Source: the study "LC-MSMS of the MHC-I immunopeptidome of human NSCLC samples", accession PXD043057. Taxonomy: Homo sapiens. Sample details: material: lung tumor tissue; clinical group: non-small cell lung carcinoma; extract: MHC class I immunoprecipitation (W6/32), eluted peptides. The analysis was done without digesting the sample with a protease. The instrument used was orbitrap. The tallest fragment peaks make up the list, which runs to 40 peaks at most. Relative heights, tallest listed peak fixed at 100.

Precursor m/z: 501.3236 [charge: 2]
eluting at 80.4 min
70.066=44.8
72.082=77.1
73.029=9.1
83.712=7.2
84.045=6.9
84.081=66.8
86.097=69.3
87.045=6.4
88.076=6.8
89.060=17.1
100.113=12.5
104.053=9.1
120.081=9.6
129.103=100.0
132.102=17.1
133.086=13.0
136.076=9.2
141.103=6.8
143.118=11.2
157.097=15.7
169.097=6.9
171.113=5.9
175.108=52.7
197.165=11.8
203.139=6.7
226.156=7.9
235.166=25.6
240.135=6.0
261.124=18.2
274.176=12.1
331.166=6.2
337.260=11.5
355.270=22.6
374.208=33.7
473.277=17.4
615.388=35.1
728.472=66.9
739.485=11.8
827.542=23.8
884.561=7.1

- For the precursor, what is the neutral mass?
  1000.633 Da, i.e. (m/z − 1.00728) × 2.

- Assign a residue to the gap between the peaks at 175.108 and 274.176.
  The spacing comes out at 99.068. That corresponds to valine (V), residue mass 99.068.

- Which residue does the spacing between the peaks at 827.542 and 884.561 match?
  Measured gap 57.019 versus residue mass 57.021: a match to glycine (G).

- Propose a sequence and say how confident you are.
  {"KLLPYIVGV": 0.99}

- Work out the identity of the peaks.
  y2	175.11
y3	274.18
b3	355.27
b5	615.39
b6	728.47
b7	827.54
b8	884.56
y2-H2O	157.10
b3-H2O	337.26
internal PY	261.12
internal LPY	374.21
internal PYIV	473.28
Imm-P	70.07
Imm-V	72.08
Imm-K-NH3	84.08
Imm-L/I	86.10
Imm-Y	136.08

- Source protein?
  Collagen alpha-3(VI) chain (COL6A3, P12111), residues 414 to 422.

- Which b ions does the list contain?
  b3, b5, b6, b7 and b8.

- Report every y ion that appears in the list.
  y2 and y3.